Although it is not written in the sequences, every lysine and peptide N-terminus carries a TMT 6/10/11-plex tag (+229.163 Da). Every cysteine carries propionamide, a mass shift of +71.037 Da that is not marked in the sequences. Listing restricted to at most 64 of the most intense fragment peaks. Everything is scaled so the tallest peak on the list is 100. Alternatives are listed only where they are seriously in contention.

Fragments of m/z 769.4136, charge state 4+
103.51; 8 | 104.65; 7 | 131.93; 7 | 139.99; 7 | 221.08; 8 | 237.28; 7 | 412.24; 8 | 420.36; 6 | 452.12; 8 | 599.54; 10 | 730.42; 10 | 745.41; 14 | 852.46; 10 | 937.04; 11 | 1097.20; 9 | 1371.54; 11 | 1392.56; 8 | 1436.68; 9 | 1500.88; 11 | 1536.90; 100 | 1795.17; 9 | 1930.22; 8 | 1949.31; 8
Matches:
- TQTAVASEEGPATLPEAEALLAQHAALR - weak, 60%
Precursor neutral mass: 3073.625 Da
Assignments: 730.42 -> b5 | 745.41 -> y14 2+ | 852.46 -> y16 2+

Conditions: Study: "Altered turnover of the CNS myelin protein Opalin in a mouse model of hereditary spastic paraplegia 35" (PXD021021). Sample organism: Mus musculus. Sample conditions: material: brain myelin; mixed conditions: wild type and FA2H knockout at 6, 13 and 17 months. Enzyme used for proteolysis: trypsin. The spectra were recorded on LTQ Orbitrap Velos. Fragment peaks have been charge-reduced to 1+ wherever their charge could be determined.